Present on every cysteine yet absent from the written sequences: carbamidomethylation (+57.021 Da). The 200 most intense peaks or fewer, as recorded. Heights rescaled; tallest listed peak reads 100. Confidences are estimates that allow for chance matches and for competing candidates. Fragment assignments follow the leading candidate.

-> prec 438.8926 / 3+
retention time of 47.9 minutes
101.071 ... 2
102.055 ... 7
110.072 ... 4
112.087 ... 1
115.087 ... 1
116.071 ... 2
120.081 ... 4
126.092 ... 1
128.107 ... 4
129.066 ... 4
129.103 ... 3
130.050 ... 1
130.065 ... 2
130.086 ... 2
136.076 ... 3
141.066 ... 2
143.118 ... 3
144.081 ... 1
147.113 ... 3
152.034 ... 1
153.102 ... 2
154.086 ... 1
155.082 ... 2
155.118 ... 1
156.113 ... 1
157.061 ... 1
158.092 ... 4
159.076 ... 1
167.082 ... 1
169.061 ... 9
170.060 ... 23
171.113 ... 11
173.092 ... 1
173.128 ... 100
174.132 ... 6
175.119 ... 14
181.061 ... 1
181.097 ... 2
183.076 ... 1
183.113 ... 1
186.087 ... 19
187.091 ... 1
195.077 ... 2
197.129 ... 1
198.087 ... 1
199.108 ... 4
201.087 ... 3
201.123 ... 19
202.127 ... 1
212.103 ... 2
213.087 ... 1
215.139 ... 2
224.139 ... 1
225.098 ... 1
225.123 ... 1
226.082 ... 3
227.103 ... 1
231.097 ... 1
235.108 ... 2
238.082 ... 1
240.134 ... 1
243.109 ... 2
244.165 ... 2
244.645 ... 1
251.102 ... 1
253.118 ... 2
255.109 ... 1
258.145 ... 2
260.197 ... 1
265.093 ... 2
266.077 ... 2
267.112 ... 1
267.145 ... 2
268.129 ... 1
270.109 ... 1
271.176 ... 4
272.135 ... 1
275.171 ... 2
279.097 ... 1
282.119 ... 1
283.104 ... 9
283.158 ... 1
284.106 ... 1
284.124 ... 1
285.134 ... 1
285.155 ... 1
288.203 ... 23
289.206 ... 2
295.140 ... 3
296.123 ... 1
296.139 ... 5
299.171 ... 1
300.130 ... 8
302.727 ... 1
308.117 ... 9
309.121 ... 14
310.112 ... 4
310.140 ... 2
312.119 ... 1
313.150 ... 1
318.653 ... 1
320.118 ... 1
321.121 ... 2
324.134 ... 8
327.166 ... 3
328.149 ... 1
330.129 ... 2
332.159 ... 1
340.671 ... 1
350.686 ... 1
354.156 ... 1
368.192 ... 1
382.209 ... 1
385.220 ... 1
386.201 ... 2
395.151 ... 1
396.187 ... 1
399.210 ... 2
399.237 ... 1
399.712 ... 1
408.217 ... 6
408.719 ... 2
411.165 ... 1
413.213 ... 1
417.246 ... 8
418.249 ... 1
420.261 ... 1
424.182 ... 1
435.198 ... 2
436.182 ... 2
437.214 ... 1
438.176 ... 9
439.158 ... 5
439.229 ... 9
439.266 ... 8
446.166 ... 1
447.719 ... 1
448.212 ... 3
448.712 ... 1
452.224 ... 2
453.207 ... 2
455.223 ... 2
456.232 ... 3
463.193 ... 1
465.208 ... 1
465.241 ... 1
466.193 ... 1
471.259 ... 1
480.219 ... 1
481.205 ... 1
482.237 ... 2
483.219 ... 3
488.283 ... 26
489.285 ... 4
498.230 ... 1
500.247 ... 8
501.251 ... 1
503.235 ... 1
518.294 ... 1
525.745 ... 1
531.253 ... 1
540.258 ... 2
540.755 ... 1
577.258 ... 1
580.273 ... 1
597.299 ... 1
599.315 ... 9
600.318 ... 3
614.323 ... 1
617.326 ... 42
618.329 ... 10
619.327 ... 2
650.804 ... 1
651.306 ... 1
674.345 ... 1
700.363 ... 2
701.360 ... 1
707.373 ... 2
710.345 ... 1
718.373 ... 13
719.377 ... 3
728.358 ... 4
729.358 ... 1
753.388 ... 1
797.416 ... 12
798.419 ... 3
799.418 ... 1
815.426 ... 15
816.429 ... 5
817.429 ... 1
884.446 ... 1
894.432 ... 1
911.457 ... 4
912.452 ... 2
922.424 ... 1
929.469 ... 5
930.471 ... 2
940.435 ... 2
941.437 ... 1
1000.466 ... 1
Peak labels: [(175.119, "y1+ +R"), (288.203, "y2+ +L"), (417.246, "y3+ +E"), (488.283, "y4+ +A"), (244.645, "y4++"), (617.326, "y5+ +E"), (718.373, "y6+ +T"), (815.426, "y7+ +P"), (408.217, "y7++"), (929.469, "y8+ +N"), (465.241, "y8++"), (614.323, "y11++ +LGQ"), (201.123, "b2+ +SL"), (258.145, "b3+ +G"), (386.201, "b4+ +Q"), (500.247, "b5+ +N"), (597.299, "b6+ +P"), (158.092, "y1-NH3+"), (271.176, "y2-NH3+"), (399.237, "y3-H2O+"), (471.259, "y4-NH3+"), (599.315, "y5-H2O+"), (700.363, "y6-H2O+"), (350.686, "y6-H2O++"), (797.416, "y7-H2O+"), (399.210, "y7-H2O++"), (911.457, "y8-H2O+"), (456.232, "y8-H2O++"), (183.113, "b2-H2O+"), (240.134, "b3-H2O+"), (368.192, "b4-H2O+"), (482.237, "b5-H2O+"), (483.219, "b5-NH3+"), (580.273, "b6-NH3+"), (173.128, "a2+"), (143.118, "internal LG-CO"), (171.113, "internal LG"), (173.092, "internal EA-CO"), (181.097, "internal PT-H2O"), (183.076, "internal EA-H2O"), (186.087, "internal GQ"), (199.108, "internal PT"), (201.087, "internal EA"), (212.103, "internal NP"), (213.087, "internal TE-H2O"), (231.097, "internal TE"), (243.109, "internal QN"), (295.140, "internal NPT-H2O"), (299.171, "internal LGQ"), (300.130, "internal GQN"), (310.140, "internal PTE-H2O"), (312.119, "internal EAE-H2O"), (313.150, "internal NPT"), (328.149, "internal PTE"), (330.129, "internal EAE"), (413.213, "internal LGQN"), (101.071, "Q immonium"), (102.055, "E immonium"), (112.087, "R-NH3 immonium"), (174.132, "a2+ isotope"), (187.091, "internal GQ isotope"), (202.127, "b2+ isotope"), (289.206, "y2+ isotope"), (399.712, "y7-H2O++ isotope"), (408.719, "y7++ isotope"), (418.249, "y3+ isotope"), (489.285, "y4+ isotope"), (501.251, "b5+ isotope"), (600.318, "y5-H2O+ isotope"), (618.329, "y5+ isotope"), (619.327, "y5+ 2nd isotope"), (701.360, "y6-H2O+ isotope"), (719.377, "y6+ isotope"), (798.419, "y7-H2O+ isotope"), (799.418, "y7-H2O+ 2nd isotope"), (816.429, "y7+ isotope"), (817.429, "y7+ 2nd isotope"), (930.471, "y8+ isotope")]
Suggested sequence: SLGQNPTEAELR
Chance of being right: 0.99
Lower-ranked matches: nothing close
Mods: none; Precursor mass error: -1.2 ppm; Explained intensity: 64%; Bonds covered: 11 of 11; Organism: Homo sapiens; Observed mass: 1313.656 Da; Order not fixed by the main ion series: none

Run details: Material from Homo sapiens was analysed. The sample: material: saliva; clinical group: healthy; fraction: 6. The digesting enzyme was trypsin. Which fragmentation method? HCD.